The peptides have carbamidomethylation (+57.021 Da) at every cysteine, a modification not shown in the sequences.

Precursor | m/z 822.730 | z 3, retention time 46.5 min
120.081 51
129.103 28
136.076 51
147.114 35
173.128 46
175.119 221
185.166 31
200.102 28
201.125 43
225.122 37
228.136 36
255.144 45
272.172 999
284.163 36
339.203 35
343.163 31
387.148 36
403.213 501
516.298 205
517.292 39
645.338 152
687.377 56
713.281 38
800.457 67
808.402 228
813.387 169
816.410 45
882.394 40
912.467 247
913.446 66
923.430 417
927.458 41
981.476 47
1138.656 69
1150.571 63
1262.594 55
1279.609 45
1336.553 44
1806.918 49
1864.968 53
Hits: {"AIDHFTGAVSTSENLDYELMPR": 0.99}
Intensity explained: 79% | Bonds covered: 12 of 21 | Protein match: Protocadherin Fat 1 (FAT1, Q14517) | Position in protein: 511-532 | Organism: Homo sapiens
Peak labels: 120.081: F immonium; 136.076: Y immonium; 175.119: y1; 228.136: NL internal; 255.144: y2-NH3; 272.172: y2; 343.163: b6++; 403.213: y3; 516.298: y4; 645.338: y5; 808.402: y6; 813.387: b8; 912.467: b9; 923.430: y7; 981.476: b10-H2O; 1150.571: y9; 1262.594: y10-NH3; 1279.609: y10

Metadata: The biological source of the sample is Homo sapiens. MS/MS fragmentation: HCD.